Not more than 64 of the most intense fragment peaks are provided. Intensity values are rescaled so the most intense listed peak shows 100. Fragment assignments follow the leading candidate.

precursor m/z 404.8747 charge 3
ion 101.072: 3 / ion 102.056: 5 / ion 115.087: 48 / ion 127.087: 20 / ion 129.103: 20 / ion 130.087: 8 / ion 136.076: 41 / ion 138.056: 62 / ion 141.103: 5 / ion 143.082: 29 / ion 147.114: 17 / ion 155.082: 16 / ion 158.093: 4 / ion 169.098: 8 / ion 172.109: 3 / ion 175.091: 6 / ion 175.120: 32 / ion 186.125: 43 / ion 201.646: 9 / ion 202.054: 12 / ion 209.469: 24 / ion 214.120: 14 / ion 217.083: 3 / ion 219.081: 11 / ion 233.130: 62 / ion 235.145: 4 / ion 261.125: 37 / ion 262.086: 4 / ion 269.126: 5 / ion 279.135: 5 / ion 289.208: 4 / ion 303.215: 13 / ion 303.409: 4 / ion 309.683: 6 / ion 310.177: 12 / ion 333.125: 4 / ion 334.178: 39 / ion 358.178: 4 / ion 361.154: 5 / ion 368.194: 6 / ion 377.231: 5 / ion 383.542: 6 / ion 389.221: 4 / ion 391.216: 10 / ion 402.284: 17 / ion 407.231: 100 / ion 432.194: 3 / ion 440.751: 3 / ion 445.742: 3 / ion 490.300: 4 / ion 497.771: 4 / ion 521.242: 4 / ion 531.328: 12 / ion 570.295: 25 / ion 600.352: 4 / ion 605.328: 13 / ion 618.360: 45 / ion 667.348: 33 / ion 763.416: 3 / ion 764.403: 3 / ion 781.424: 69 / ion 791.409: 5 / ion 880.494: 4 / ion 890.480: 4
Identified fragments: 175.120 -> y_1, 303.215 -> y_2, 402.284 -> y_3, 201.646 -> y_3 2+, 531.328 -> y_4, 618.360 -> y_5, 309.683 -> y_5 2+, 781.424 -> y_6, 391.216 -> y_6 2+, 880.494 -> y_7, 440.751 -> y_7 2+, 497.771 -> y_8 2+, 219.081 -> b_2, 333.125 -> b_3, 432.194 -> b_4, 158.093 -> y_1-NH3, 600.352 -> y_5-H2O, 763.416 -> y_6-H2O, 764.403 -> y_6-NH3, 155.082 -> b_2-CH4SO, 269.126 -> b_3-CH4SO, 368.194 -> b_4-CH4SO, 383.542 -> prec-CH4SO 3+, 361.154 -> int M(+15.99)NV, 102.056 -> imm. E, 136.076 -> imm. Y
Call: AM(+15.99)NVYSEVKR (prob. 99%)
Chemical formula: C51H85N15O17S | Calculated mass: 1211.5969 Da | Cleavages seen: 8 of 9 | Protein's organism: Drosophila melanogaster

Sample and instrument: In terms of species, the sample is from Drosophila melanogaster. Protease: trypsin. Tandem mass spectra were obtained by HCD.